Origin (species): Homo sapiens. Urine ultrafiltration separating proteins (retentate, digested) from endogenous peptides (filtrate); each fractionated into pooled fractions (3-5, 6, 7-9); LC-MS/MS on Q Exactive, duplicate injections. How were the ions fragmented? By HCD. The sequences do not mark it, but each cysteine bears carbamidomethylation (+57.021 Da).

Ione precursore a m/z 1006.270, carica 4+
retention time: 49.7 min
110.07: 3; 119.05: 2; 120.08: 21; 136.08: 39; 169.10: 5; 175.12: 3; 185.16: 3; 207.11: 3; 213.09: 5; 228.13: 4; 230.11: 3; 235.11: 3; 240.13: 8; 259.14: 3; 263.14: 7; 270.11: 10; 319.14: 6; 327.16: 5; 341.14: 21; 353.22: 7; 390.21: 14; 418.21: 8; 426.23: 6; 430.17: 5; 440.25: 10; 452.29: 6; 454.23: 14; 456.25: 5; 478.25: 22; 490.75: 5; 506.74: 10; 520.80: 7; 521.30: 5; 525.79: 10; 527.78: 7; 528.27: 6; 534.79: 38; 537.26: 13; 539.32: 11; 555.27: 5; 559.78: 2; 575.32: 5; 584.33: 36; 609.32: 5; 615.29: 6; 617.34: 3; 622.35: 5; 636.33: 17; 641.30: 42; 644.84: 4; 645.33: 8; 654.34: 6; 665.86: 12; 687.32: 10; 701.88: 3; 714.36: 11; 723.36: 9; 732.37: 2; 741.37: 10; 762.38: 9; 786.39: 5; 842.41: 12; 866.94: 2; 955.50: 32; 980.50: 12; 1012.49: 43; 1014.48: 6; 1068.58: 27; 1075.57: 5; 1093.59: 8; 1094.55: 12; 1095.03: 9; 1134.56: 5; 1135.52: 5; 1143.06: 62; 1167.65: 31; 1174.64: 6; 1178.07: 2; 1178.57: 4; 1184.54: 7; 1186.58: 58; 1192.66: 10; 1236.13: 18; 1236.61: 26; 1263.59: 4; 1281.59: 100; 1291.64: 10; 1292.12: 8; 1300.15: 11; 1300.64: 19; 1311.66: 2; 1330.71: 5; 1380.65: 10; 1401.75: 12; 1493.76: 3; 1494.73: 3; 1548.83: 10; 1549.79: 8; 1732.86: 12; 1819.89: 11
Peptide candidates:
* TFQHTVQLLVYAFPDQLTVSPAALVPGDPEVACTAHK as its M+1 isotope (prob. 0.90)
Formula: C183H282N46O54S
Theoretical neutral mass: 4020.0455 Da
Intensity explained: 58%
Bonds covered: 17 of 36
Observed mass: 4021.051 Da (M+1 peak)
Assignments: 110.07: immonium H, 120.08: immonium F, 136.08: immonium Y, 169.10: int PA, 207.11: int YA-28, 213.09: int PD, 228.13: int VQ, 235.11: int YA, 240.13: int PAA, 263.14: int VY, 270.11: int PGD, 327.16: int SPAA, 341.14: int PDQ, 353.22: int PAAL, 452.29: int PAALV, 454.23: int PDQL, 456.25: y4, 478.25: b8^2+, 506.74: y9^2+, 525.79: b9-18^2+, 534.79: b9^2+, 555.27: int PDQLT, 575.32: b10-18^2+, 584.33: b10^2+, 615.29: b5, 641.30: y12^2+, 654.34: int PDQLTV, 665.86: b11^2+, 687.32: y6, 714.36: b6, 786.39: y7, 842.41: b7, 866.94: y17^2+, 955.50: b8, 1012.49: y9, 1068.58: b9, 1167.65: b10, 1184.54: y11, 1263.59: y12-18, 1281.59: y12, 1330.71: b11, 1380.65: y13, 1401.75: b12, 1732.86: y17, 1819.89: y18